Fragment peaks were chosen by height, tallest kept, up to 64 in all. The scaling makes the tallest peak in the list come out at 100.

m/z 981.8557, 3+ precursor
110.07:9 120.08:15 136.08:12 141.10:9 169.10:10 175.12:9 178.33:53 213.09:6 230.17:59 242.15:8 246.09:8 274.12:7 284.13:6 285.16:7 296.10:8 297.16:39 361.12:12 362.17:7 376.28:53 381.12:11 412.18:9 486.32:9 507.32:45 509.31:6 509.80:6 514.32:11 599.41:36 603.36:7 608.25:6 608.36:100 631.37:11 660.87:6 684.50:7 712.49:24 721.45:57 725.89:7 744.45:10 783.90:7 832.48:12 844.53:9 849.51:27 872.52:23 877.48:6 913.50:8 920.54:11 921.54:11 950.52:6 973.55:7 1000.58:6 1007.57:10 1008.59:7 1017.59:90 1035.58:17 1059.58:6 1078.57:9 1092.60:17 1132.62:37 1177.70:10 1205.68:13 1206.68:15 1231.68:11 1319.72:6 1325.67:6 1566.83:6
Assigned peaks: y1 +K(+229.16) = 376.28 | y2 +M = 507.32 | y3 +T = 608.36 | y4 +I = 721.45 | y5 +Q = 849.51 | y6 +A = 920.54 | y7 +P = 1017.59 | y7^2 = 509.31 | y8 +D = 1132.62 | y9 +V = 1231.68 | b2 +IQ = 242.15 | b3 +K(+229.16) = 599.41 | b4 +L = 712.49 | b5 +C(+57.02) = 872.52 | b6 +Y = 1035.58 | b7 +G = 1092.60 | b8 +L = 1205.68 | b8^2 = 603.36 | b9 +N = 1319.72 | b10^2 +M = 725.89 | y5-NH3 = 832.48 | y7-NH3 = 1000.58 | a4 = 684.50 | internal-PA-CO = 141.10 | internal-PA = 169.10 | internal-DP = 213.09 | internal-NM = 246.09 | internal-LC(+57.02) = 274.12 | internal-DPA = 284.13 | internal-GLN = 285.16 | internal-PAQ = 297.16 | internal-NMD = 361.12 | internal-DFV = 362.17 | internal-C(+57.02)YG = 381.12 | internal-DPAQ = 412.18 | internal-QK(+229.16) = 486.32 | immonium F = 120.08 | immonium Y = 136.08 | whole tag = 230.17 | y6 13C = 921.54 | b8 13C = 1206.68
Best candidate: IQK(+229.16)LC(+57.02)YGLNMDFVDPAQITMK(+229.16)
Confidence in the match: 0.99
Modified residues: a TMT 6/10/11-plex tag on K3, carbamidomethylation on C5 and a TMT 6/10/11-plex tag on K21
Precursor mass error: -0.7 ppm
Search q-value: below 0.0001
Taxon: Homo sapiens
Residues whose order the peaks leave open: I1-Q2, D11-F12

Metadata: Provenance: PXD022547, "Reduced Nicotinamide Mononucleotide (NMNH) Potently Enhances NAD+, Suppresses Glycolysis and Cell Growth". The sample comes from Homo sapiens. Conditions of this sample: material: cultured cells. Cleaved with trypsin. For these measurements the instrument was Orbitrap Fusion Lumos and fragmentation was done by HCD.